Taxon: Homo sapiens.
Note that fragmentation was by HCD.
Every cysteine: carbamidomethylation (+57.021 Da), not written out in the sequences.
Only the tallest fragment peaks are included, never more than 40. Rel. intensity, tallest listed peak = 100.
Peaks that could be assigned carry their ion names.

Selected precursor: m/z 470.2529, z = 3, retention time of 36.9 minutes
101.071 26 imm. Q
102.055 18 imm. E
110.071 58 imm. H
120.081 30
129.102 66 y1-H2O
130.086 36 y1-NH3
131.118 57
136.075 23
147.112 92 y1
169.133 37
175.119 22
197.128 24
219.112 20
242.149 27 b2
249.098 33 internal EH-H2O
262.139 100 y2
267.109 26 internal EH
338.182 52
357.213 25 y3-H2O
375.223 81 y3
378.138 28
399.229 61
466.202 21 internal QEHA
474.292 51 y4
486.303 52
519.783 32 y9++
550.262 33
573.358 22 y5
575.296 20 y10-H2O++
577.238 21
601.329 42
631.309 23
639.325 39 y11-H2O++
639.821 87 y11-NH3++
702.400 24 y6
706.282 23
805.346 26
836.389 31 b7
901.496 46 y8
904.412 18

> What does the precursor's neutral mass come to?
The expression (m/z − 1.00728) × 3 evaluates to 1407.737 Da.

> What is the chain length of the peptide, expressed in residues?
12 residues.

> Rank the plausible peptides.
LQEHAQEVVLDK (confidence 99%)

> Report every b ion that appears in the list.
b2 and b7.

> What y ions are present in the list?
y1, y2, y3, y4, y5, y6, y8 and y9.

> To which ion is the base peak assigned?
At m/z 262.139: y2, corresponding to the last 2 residues (DK), charge 1+.